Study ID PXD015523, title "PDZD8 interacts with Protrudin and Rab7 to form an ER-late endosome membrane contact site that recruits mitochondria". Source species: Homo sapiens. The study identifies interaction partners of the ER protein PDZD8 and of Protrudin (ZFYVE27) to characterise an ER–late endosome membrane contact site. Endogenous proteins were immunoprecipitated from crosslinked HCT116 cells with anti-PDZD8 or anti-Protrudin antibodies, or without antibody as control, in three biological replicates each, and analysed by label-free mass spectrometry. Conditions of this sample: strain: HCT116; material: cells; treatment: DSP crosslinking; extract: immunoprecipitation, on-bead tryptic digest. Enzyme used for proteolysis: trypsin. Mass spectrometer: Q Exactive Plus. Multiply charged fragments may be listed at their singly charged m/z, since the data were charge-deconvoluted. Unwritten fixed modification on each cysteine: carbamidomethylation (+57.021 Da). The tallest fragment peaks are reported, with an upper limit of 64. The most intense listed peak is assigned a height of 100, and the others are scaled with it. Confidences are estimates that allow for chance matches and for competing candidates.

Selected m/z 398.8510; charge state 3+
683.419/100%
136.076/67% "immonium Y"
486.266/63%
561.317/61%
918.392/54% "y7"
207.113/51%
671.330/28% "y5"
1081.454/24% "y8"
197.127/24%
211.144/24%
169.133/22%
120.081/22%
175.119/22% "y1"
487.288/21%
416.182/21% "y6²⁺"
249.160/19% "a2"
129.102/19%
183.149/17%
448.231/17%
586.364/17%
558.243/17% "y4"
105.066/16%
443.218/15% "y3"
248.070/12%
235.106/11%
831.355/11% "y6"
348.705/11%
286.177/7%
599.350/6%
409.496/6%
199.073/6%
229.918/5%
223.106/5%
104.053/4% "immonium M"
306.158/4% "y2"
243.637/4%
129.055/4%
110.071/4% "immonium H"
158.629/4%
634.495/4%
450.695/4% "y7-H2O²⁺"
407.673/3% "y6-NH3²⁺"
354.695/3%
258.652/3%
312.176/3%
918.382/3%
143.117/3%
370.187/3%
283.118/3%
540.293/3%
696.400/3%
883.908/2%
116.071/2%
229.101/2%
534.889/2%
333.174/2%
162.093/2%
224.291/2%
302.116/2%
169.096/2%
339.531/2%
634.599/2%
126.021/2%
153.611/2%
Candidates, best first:
  LYSCLDHMR: almost certain, 99%
Monoisotopic mass: 1193.5321 Da
Precursor error: -0.8 ppm
Explained intensity: 33%
Bonds covered: 8 of 8
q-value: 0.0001
From protein: HBS1-like protein (HBS1L, Q9Y450)
Taxon: Homo sapiens
Measured neutral mass: 1193.531 Da
Stretches of unproven order: none